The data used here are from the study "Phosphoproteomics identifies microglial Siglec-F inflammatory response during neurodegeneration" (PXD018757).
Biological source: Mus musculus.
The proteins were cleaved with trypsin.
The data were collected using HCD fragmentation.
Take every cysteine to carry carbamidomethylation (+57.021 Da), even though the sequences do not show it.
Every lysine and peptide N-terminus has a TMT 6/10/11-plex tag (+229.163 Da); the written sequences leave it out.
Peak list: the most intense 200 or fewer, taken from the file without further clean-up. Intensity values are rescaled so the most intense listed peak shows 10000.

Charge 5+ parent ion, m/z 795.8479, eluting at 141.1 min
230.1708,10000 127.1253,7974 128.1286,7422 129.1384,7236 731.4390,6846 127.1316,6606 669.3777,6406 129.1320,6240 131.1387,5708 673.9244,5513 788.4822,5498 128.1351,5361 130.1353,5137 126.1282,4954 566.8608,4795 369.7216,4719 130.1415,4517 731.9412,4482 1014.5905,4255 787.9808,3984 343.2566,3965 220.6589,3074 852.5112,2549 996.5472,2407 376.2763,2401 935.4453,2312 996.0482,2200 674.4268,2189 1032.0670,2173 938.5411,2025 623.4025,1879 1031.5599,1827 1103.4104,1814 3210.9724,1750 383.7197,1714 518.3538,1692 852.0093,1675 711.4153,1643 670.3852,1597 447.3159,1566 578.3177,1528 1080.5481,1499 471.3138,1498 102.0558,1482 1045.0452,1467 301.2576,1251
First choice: LQES[Phospho]PAPEKGEVLGDALQLDTLKQEAAK
Probability: 0.99
PTMs: phosphorylation on S4
Calculated mass: 3974.1789 Da
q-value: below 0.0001
From protein: Nuclear mitotic apparatus protein 1 (Numa1, E9Q7G0)
Marked peaks:
376.2763  y1
447.3159  y2
518.3538  y3
566.8608  y6++
623.4025  y7++
673.9244  y8++
731.4390  y9++
787.9808  y10++
852.0093  y11++
343.2566  b1
471.3138  b2
935.4453  b6
1045.0452  b15++
1080.5481  b16++
669.3777  b4-H3PO4
938.5411  b14-H3PO4++
996.0482  b15-H3PO4++
1031.5599  b16-H3PO4++
102.0558  imm E
230.1708  tag ion
126.1282  reporter
127.1253  reporter
127.1316  reporter
128.1286  reporter
128.1351  reporter
129.1320  reporter
129.1384  reporter
130.1353  reporter
130.1415  reporter
131.1387  reporter
670.3852  b4-H3PO4 isotope
674.4268  y8++ isotope
731.9412  y9++ isotope
788.4822  y10++ isotope
852.5112  y11++ isotope
996.5472  b15-H3PO4++ isotope
1032.0670  b16-H3PO4++ isotope